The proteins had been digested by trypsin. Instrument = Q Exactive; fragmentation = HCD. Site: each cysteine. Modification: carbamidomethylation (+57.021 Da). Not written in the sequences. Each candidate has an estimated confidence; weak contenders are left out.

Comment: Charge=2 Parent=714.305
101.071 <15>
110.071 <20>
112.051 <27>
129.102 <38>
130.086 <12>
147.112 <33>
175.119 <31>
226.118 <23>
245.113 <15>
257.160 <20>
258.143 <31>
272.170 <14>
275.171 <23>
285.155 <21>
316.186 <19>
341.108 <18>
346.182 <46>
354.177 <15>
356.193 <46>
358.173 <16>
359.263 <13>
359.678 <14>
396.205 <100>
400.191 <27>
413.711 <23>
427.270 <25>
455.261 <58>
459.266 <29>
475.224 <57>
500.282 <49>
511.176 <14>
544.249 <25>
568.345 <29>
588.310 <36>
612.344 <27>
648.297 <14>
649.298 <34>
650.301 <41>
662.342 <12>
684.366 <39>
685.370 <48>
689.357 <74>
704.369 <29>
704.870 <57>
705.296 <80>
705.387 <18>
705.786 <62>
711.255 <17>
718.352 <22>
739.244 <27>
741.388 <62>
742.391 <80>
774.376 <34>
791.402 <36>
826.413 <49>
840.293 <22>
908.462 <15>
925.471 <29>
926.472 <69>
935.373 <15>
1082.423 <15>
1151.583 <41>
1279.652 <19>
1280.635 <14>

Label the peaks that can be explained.
175.119 → y1
346.182 → y3
475.224 → y4
588.310 → y5
689.357 → y6
826.413 → y7
413.711 → y7++
544.249 → y9++
341.108 → b3
739.244 → b6
840.293 → b7
1082.423 → b9
935.373 → b8-H2O
705.296 → parent-H2O++
705.786 → parent-NH3++
101.071 → imm(Q)
110.071 → imm(H)

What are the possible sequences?
[Gln->pyro-Glu]-QNDCTHTIEGNR
Match confidence: high
Next best: none
Likely interfering peptide: RQDLVEPSPQQK, 2+, precursor 712.88. Ions: y1 147.112, y2 275.171, b3 400.191, y4 500.282, b5 612.344, y6 684.366, b6 741.388, b8 925.471